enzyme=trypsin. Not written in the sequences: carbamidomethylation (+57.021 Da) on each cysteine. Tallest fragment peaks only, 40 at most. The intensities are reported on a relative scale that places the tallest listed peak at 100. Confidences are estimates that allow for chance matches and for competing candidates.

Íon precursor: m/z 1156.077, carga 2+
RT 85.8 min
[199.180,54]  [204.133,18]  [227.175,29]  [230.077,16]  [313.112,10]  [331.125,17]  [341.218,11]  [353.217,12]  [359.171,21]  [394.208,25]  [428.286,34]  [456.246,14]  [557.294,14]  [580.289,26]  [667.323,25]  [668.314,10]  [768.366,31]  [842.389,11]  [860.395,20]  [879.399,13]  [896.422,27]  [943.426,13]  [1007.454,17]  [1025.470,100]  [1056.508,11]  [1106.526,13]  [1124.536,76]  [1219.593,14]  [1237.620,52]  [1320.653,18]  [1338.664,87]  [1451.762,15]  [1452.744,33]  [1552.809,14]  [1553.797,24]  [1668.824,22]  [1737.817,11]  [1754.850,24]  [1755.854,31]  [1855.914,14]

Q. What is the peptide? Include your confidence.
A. LINDTSDTLTLVEQTSWW[Trp->Kynurenin]GK [highly likely]

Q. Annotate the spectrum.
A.
- y2, 204.133
- y3, 394.208
- y4, 580.289
- y5, 667.323
- y6, 768.366
- y7, 896.422
- y8, 1025.470
- y9, 1124.536
- y10, 1237.620
- y11, 1338.664
- y12, 1451.762
- y13, 1552.809
- y15, 1754.850
- y16, 1855.914
- b2, 227.175
- b3, 341.218
- b4, 456.246
- b5, 557.294
- b8, 860.395
- y7-17, 879.399
- y8-18, 1007.454
- y9-18, 1106.526
- y10-18, 1219.593
- y11-18, 1320.653
- y15-17, 1737.817
- b8-18, 842.389
- b10-18, 1056.508
- a2, 199.180
- internal ND, 230.077
- internal NDT-18, 313.112
- internal NDT, 331.125
- y15 M+1, 1755.854

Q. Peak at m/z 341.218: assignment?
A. The peak at m/z 341.218 is the ion b3, which here means the first 3 residues (LIN), charge 1+.

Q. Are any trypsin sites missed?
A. No missed cleavages.

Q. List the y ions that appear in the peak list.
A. y2, y3, y4, y5, y6, y7, y8, y9, y10, y11, y12, y13, y15 and y16.